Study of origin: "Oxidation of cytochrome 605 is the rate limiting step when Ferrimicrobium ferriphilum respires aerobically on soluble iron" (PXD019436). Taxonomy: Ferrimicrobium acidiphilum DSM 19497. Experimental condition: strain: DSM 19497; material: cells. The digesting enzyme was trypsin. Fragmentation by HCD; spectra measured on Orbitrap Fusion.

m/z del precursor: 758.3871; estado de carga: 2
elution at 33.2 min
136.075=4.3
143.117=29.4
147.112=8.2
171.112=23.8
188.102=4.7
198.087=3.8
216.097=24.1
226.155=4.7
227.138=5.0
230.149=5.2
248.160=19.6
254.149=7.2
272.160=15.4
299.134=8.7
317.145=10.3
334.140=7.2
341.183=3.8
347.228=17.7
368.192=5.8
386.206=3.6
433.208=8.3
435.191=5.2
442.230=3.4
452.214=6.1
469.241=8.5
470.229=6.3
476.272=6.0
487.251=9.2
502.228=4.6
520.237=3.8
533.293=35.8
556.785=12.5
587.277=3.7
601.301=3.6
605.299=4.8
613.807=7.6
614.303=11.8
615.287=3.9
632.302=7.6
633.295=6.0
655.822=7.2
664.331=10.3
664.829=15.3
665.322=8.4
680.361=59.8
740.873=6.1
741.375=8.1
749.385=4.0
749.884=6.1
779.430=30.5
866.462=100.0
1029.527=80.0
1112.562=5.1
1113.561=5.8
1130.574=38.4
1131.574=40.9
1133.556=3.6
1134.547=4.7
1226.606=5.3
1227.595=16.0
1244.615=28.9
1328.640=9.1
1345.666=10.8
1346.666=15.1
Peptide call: GLTNTYSVFGQ(deam)VTK
Match probability: 0.99
Close rivals: -
Modified residues: deamidation on Q11
Formula: C68H106N16O23
Mass error: -1.3 ppm
Bond coverage: 12 of 13
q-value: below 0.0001
Protein: Peptidyl-prolyl cis-trans isomerase (cypB, A0A0D8FTG1)
Measured neutral mass: 1514.760 Da
Fragment annotation: 866.462 [y8]; 1029.527 [y9]; 680.361 [y6]; 1131.574 [y10 13C]; 1130.574 [y10]; 533.293 [y5]; 779.430 [y7]; 143.117 [a2]; 1244.615 [y11]; 216.097 [internal-TN]; 171.112 [b2]; 248.160 [y2]; 347.228 [y3]; 1227.595 [y11-NH3]; 272.160 [b3]; 664.829 [y12-NH3^2+]; 1346.666 [y12 13C]; 556.785 [y10-H2O^2+]; 614.303 [y11-NH3^2+]; 1345.666 [y12]; 317.145 [internal-TNT]; 664.331 [y12-H2O^2+]; 487.251 [b5]; 1328.640 [y12-NH3]; 299.134 [internal-TNT-H2O]; 469.241 [b5-H2O]; 433.208 [internal-VFGQ(deam)]; 147.112 [y1]; 632.302 [b6-H2O]; 613.807 [y11-H2O^2+]; 334.140 [internal-FGQ(deam)]; 254.149 [b3-H2O]; 470.229 [b5-NH3]; 749.884 [prec-H2O^2+ 13C]; 633.295 [b6-NH3]; 476.272 [y4]; 368.192 [b4-H2O]; 1113.561 [y10-H2O 13C]; 1226.606 [y11-H2O]; 230.149 [y2-H2O]; 1112.562 [y10-H2O]; 188.102 [internal-TN-CO]; 136.075 [imm Y]; 749.385 [prec-H2O^2+]; 198.087 [internal-TN-H2O]; 386.206 [b4]